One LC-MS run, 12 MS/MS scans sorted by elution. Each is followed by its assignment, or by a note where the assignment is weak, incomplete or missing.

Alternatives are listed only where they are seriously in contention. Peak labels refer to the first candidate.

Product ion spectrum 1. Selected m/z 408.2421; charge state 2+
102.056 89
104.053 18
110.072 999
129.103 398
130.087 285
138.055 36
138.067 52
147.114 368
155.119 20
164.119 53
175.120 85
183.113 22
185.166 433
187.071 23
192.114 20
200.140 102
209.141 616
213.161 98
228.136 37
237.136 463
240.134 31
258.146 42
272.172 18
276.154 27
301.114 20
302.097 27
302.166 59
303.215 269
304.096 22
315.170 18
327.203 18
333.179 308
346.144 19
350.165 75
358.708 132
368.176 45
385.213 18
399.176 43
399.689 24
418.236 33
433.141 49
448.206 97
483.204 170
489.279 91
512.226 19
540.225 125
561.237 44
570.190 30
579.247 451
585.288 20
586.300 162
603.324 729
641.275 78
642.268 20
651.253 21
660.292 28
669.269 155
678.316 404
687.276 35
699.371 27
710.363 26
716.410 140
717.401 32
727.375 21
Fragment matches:
* 175.120 = y1
* 303.215 = y2
* 489.279 = y4
* 603.324 = y5
* 302.166 = y5(2+)
* 716.410 = y6
* 358.708 = y6(2+)
* 213.161 = b2
* 327.203 = b3
* 586.300 = y5-NH3
* 185.166 = a2
* 301.114 = NAD internal
* 315.170 = ADK internal
First choice: VINADKR
Confidence: high
Mods: none; Calculated monoisotopic mass: 814.4661 Da; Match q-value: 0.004; From protein: Alpha-1,4 glucan phosphorylase (C3Y92_18205, A0A4P6HP61)

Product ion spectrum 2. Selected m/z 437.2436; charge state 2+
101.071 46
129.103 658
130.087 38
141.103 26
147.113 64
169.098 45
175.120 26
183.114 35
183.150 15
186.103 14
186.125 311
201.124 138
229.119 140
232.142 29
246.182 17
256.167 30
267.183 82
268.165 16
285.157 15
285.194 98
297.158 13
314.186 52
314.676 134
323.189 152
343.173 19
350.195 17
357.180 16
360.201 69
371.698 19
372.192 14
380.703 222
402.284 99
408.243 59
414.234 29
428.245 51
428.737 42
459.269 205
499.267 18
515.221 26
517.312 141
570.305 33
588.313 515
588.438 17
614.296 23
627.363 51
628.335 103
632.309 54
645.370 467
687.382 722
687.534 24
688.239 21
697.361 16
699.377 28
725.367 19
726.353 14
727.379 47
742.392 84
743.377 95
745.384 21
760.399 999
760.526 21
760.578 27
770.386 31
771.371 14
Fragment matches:
* 147.113 = y1
* 246.182 = y2
* 402.284 = y3
* 517.312 = y4
* 645.370 = y5
* 323.189 = y5(2+)
* 760.399 = y6
* 380.703 = y6(2+)
* 229.119 = b2
* 357.180 = b3
* 727.379 = b6
* 129.103 = y1-H2O
* 130.087 = y1-NH3
* 627.363 = y5-H2O
* 314.186 = y5-H2O(2+)
* 314.676 = y5-NH3(2+)
* 742.392 = y6-H2O
* 743.377 = y6-NH3
* 371.698 = y6-H2O(2+)
* 372.192 = y6-NH3(2+)
* 201.124 = a2
* 699.377 = a6
* 428.245 = prec-H2O(2+)
* 428.737 = prec-NH3(2+)
* 499.267 = QDRV internal
* 515.221 = DQDR internal
* 101.071 = imm(Q)
First choice: IDQDRVK
Confidence: very high
Mods: none; Calculated monoisotopic mass: 872.4716 Da; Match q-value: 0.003; From protein: Dissimilatory-type sulfite reductase subunit alpha (dsrA, A0A4P6I528)

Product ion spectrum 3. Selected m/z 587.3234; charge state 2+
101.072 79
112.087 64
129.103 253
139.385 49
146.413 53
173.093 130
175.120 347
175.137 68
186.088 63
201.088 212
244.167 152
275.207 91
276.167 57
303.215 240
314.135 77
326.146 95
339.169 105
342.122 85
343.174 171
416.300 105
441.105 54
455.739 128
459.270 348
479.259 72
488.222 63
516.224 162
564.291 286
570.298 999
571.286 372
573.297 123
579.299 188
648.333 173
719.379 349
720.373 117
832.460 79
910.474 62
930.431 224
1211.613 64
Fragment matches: none
First choice: none found

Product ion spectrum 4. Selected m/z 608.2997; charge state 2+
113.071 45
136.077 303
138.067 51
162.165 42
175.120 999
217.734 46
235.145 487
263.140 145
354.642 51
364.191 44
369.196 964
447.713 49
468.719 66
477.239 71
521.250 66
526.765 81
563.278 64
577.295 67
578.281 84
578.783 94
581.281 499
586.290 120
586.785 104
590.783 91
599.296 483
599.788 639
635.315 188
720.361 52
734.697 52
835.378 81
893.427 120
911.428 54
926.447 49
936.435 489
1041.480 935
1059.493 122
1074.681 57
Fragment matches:
* 175.120 = y1
* 581.281 = y5
* 369.196 = y6(2+)
* 477.239 = y8(2+)
* 526.765 = y9(2+)
* 263.140 = b2
* 364.191 = b3
* 635.315 = b5
* 926.447 = b8
* 1041.480 = b9
* 521.250 = b9(2+)
* 563.278 = y5-H2O
* 720.361 = y6-NH3
* 835.378 = y7-NH3
* 936.435 = y8-NH3
* 468.719 = y8-NH3(2+)
* 235.145 = a2
* 599.296 = prec-H2O(2+)
* 599.788 = prec-NH3(2+)
* 136.077 = imm(Y)
First choice: YVTDRPGHDR
Confidence: high
Mods: none; Calculated monoisotopic mass: 1214.5792 Da; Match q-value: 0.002; From protein: dTDP-glucose 4,6-dehydratase (rfbB, A0A4P6HLP5)

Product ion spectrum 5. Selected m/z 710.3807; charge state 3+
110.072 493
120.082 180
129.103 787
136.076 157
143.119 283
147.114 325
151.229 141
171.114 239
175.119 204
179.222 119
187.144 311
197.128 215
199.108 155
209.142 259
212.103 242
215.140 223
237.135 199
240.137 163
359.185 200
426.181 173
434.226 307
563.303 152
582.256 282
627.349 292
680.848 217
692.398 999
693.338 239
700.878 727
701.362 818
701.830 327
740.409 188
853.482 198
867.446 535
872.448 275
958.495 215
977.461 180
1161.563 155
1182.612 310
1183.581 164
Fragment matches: none
First choice: unknown

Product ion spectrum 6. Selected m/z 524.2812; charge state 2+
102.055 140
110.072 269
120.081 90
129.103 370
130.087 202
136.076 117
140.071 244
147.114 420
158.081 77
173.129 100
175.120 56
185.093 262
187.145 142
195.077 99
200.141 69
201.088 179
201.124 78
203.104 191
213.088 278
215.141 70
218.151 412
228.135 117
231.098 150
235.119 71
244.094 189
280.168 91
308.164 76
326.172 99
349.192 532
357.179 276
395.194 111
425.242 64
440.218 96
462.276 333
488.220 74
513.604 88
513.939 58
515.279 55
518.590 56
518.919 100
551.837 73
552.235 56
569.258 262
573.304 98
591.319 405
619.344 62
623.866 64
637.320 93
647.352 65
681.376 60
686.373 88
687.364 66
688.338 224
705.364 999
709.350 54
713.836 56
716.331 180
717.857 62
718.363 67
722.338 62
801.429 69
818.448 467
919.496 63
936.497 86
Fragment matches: none
First choice: none found

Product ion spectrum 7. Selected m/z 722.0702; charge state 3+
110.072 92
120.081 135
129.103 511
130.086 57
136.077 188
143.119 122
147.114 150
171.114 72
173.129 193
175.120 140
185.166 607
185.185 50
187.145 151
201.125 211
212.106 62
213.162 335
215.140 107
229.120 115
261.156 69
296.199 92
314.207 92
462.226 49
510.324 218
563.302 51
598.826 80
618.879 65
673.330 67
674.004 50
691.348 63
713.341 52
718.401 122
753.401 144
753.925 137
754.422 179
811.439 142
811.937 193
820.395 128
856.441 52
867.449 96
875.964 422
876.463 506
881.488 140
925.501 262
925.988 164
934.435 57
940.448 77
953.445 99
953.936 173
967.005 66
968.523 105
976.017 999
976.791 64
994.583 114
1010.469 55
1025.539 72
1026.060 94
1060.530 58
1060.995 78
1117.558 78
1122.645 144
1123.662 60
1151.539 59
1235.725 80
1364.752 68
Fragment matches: none
First choice: no confident match

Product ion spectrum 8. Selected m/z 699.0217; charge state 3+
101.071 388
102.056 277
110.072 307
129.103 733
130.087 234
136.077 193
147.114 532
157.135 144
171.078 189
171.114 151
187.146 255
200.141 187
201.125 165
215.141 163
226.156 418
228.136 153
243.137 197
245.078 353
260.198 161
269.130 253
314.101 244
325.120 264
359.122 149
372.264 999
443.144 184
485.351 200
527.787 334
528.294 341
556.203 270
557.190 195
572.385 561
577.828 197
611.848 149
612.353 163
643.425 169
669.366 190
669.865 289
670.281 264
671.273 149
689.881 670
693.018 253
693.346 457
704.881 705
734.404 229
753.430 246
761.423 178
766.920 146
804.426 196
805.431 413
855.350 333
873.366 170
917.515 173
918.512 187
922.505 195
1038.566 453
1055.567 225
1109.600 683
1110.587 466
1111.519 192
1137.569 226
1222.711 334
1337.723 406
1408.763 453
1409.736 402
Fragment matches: none
First choice: unassigned

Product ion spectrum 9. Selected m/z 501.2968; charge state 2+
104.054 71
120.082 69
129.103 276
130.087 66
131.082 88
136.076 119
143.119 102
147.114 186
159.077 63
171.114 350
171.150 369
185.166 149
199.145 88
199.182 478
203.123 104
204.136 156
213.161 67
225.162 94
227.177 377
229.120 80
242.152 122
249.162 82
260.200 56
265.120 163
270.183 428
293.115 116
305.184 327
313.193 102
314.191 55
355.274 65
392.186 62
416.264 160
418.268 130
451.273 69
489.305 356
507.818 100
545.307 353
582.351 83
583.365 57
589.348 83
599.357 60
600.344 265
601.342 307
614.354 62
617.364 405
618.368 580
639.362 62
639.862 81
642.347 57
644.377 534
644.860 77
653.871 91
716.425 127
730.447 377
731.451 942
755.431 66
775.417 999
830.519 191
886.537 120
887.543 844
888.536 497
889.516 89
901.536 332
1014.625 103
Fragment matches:
* 416.264 = y4
* 545.307 = y5
* 644.377 = y6
* 775.417 = y7
* 227.177 = b2
* 639.362 = b6-H2O
* 199.182 = a2
* 242.152 = ALG internal
* 104.054 = imm(M)
First choice: LLMVEALGR
Confidence: high
Mods: none; Calculated monoisotopic mass: 1000.5739 Da; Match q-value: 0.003; From protein: Transcriptional regulator (C3Y92_09570, A0A4P6HK12)
Probable co-eluting peptide: LGVIQALTGK, charge 2, m/z 500.32; its peaks: y1 147.114, b2 171.114, y2 204.136, b3 270.183, y3 305.184, y4 418.268, y5 489.305, y6 617.364, y7 730.447, y9 886.537

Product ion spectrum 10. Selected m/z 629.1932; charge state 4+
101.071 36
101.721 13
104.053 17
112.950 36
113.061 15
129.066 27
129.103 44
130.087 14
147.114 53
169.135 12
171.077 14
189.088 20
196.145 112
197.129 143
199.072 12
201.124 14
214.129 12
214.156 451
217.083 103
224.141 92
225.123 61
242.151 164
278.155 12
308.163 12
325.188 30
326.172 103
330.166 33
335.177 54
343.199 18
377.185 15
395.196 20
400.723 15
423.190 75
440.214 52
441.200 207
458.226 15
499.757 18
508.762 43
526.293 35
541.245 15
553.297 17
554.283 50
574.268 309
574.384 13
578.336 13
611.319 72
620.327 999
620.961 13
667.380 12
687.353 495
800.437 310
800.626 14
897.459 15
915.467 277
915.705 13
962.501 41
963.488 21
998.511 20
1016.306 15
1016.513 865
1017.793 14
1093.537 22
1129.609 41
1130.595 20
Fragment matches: none
First choice: no peptide assigned

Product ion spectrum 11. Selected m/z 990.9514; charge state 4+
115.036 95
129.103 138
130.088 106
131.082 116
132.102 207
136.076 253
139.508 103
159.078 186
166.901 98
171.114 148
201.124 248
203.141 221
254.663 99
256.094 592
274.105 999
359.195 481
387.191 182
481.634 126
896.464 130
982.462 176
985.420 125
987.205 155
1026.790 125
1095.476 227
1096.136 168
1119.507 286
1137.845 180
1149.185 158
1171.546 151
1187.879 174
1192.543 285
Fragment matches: none
First choice: unidentified

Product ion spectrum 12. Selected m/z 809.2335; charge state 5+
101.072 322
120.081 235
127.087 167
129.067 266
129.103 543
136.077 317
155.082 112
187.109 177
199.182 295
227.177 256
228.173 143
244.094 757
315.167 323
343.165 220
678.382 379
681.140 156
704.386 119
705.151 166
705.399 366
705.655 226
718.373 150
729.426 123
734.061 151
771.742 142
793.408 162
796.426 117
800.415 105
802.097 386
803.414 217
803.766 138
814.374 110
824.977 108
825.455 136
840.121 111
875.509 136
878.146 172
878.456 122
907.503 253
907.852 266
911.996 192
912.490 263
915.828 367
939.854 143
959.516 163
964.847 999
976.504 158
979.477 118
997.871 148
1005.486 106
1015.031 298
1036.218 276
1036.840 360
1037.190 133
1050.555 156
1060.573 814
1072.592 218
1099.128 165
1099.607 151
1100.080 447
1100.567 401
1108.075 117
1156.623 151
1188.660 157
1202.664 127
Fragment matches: none
First choice: no peptide assigned
Some peaks fit a peptide that may have been co-isolated: GADVFNNLPNKLESYDAVVKPAVDPYTAVK, charge 4, m/z 809.43; its peaks: b2 129.067, b3 244.094, y6 678.382, y7 793.408, y10 1060.573, y11 1188.660

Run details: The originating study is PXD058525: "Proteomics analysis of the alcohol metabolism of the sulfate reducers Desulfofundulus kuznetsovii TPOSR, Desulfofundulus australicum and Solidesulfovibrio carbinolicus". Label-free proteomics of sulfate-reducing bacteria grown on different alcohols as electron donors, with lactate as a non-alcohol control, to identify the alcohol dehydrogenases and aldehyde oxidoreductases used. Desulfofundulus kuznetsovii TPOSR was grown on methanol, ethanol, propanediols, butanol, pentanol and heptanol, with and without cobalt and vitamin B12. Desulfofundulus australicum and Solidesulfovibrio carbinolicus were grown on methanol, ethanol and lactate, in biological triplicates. Mid-exponential cells pelleted, sonicated, reduced (DTT), urea-denatured, acrylamide-alkylated, protein aggregation capture on magnetic beads, on-bead trypsin digestion, C8 cleanup; label-free nLC-MS/MS on Orbitrap Exploris 480. Sample conditions: material: cells; genotype: wild type; treatment: electron donor: methanol; dose: 20 mM; medium: sulfate basal medium with cobalt and vitamin B12; time: mid-exponential phase. The enzyme used for digestion was trypsin. Mass spectrometer Orbitrap Exploris 480, fragmentation HCD.